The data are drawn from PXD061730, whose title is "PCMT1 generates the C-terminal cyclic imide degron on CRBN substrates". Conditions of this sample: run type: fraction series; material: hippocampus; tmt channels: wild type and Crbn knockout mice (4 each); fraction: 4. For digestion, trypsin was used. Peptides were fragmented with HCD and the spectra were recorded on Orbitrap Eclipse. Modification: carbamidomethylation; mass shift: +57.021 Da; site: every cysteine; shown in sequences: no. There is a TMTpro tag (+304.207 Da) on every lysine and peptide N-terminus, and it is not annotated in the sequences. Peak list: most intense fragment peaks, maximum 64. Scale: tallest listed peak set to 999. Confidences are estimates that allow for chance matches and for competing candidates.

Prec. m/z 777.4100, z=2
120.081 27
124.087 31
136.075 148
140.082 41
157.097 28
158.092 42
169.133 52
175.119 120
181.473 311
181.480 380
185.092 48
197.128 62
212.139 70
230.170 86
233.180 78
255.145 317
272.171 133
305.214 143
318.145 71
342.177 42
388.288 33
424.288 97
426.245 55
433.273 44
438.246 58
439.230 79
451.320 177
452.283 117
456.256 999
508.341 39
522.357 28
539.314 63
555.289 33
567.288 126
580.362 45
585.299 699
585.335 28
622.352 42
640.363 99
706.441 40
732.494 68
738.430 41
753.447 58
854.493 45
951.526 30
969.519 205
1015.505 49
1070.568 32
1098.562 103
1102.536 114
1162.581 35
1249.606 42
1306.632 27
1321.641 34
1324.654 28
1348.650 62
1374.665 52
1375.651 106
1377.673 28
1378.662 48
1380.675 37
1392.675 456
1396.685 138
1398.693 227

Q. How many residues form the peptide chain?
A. Number of residues: 11.

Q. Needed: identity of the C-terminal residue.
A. Residue: arginine (R).

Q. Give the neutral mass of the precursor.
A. The neutral mass is 1552.805 Da, from (m/z − 1.00728) × 2.

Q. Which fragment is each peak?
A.
y1 175.119
y2 272.171
y4 456.256
y5 585.299
y9 1015.505
y10 1102.536
b1 452.283
b2 539.314
b3 640.363
b4 753.447
b5 854.493
b6 969.519
b7 1098.562
y1-17 158.092
y2-17 255.145
y3-17 342.177
y4-18 438.246
y4-17 439.230
y5-18 567.288
b3-18 622.352
a1 424.288
a7 1070.568
int PS-28 157.097
int PS 185.092
F immonium 120.081
cleaved tag 305.214

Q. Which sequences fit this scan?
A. FSTLTDEPSPR - almost certain, 99%

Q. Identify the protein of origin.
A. GTPase-activating protein and VPS9 domain-containing protein 1 (Gapvd1, Q6PAR5, Mus musculus), residues 1009 to 1019.